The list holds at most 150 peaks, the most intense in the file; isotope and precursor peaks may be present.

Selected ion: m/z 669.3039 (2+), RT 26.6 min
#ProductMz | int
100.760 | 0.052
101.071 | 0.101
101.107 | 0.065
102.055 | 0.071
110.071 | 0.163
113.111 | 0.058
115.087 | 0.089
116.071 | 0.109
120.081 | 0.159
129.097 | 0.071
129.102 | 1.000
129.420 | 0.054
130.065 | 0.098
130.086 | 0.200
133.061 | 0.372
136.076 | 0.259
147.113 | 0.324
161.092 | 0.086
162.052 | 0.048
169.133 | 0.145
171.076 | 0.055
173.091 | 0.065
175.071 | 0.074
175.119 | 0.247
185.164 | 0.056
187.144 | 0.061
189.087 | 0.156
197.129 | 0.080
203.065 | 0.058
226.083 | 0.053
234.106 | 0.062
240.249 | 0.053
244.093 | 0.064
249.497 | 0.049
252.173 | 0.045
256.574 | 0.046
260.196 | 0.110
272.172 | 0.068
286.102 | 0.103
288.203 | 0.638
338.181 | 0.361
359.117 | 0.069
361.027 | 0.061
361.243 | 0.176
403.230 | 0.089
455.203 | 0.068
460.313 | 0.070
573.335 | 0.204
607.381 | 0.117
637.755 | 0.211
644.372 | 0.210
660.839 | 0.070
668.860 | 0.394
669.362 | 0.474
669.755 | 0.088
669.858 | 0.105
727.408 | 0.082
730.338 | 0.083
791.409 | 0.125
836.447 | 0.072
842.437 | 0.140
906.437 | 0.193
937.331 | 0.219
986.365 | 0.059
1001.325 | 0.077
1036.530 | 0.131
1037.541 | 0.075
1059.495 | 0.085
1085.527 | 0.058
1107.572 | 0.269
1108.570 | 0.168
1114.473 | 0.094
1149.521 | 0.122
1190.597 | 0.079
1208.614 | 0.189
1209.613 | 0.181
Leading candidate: TSDQDM(ox)AGLDLR
Probability correct: 99%
Share of listed intensity explained: 24% | Backbone bonds with an ion: 8 of 11 | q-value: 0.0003 | Source protein: Long-chain-fatty-acid--AMP ligase FadD26 (fadD26, P9WQ43) | Position in protein: 280-291 | Species: Mycobacterium tuberculosis | Precursor neutral mass: 1336.593 Da
Fragment ions:
m/z 288.203: y2
m/z 175.119: y1
m/z 644.372: y6
m/z 573.335: y5
m/z 906.437: y8
m/z 189.087: b2
m/z 842.437: y8-CH4SO
m/z 791.409: y7
m/z 1149.521: y10
m/z 286.102: b3-H2O
m/z 101.071: imm. Q
m/z 403.230: y3
m/z 161.092: a2
m/z 727.408: y7-CH4SO
m/z 359.117: int. DQD
m/z 1085.527: y10-CH4SO
m/z 171.076: b2-H2O

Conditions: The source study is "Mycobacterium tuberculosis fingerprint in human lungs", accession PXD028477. The study's record names Homo sapiens and Mycobacterium tuberculosis H37Rv. Sample details: material: exhaled breath condensate; extract: total protein, trypsin digest. Proteins were cut into peptides with trypsin. The measurements were made on Q Exactive HF-X.